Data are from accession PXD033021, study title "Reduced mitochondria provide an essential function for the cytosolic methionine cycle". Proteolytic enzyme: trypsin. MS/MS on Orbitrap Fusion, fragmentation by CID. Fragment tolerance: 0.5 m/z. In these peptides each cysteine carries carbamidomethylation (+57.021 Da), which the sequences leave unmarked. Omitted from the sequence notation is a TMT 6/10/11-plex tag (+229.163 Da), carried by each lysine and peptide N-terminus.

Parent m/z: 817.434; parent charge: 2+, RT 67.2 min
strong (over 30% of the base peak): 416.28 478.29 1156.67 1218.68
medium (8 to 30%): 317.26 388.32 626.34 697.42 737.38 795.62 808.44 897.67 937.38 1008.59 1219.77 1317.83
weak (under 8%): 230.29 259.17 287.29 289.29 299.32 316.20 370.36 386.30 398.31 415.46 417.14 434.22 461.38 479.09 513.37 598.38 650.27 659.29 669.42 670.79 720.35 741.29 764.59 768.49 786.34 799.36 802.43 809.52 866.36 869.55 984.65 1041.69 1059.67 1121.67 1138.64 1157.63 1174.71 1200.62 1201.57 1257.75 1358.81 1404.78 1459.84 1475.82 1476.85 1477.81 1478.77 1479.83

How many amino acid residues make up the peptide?
It has 14 residues.

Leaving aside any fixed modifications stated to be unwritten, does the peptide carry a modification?
No.

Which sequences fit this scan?
SVPIAAESGDTTTR
Estimated probability: 0.99

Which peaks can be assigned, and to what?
{"y12": 1218.68, "b2": 416.28, "b10": 1156.67, "y4": 478.29, "b1": 317.26, "y7": 737.38, "y12 iso1": 1219.77, "p-H2O++": 808.44, "b7": 897.67, "a2": 388.32, "y10": 1008.59, "b4": 626.34, "b5": 697.42, "y13": 1317.83, "y9": 937.38, "b6": 768.49, "a1": 289.29, "b2-H2O": 398.31, "b10 iso1": 1157.63, "y8": 866.36, "y11": 1121.67, "a4": 598.38, "b8": 984.65, "y12-H2O": 1200.62, "y4 iso1": 479.09, "b2 iso1": 417.14, "b3": 513.37}

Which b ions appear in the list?
b1, b2, b3, b4, b5, b6, b7, b8 and b10.

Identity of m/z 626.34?
It is b4 at m/z 626.34: the first 4 residues (SVPI), charge 1+.

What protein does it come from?
Methionine aminopeptidase 2 (PAPYR_4890, A0ABQ8UIP8), residues 339 to 352.

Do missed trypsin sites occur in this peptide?
There are none.